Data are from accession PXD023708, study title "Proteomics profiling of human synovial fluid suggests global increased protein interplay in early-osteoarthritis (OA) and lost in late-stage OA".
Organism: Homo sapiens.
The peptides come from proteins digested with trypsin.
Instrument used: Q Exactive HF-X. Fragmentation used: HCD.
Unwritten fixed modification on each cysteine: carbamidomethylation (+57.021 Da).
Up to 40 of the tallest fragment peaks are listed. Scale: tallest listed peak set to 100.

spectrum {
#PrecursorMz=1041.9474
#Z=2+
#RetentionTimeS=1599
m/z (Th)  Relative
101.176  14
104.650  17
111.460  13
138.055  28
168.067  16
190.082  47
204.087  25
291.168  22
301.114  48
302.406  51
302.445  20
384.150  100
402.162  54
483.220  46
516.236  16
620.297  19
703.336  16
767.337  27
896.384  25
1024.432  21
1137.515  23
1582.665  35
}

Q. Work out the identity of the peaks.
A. 291.17 y3, 620.30 y6, 767.34 y7, 896.38 y8, 1024.43 y9, 1137.52 y10, 1582.67 y14, 301.11 b3, 402.16 b4, 516.24 y5-NH3, 703.34 y7-CH4SO, 384.15 b4-H2O, 483.22 b5-H2O

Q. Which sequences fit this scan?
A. GDQTVSDNELQEM[Oxidation]SNQGSK (confident)

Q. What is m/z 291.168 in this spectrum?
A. m/z 291.168 corresponds to y3, i.e. the last 3 residues (GSK), charge 1+.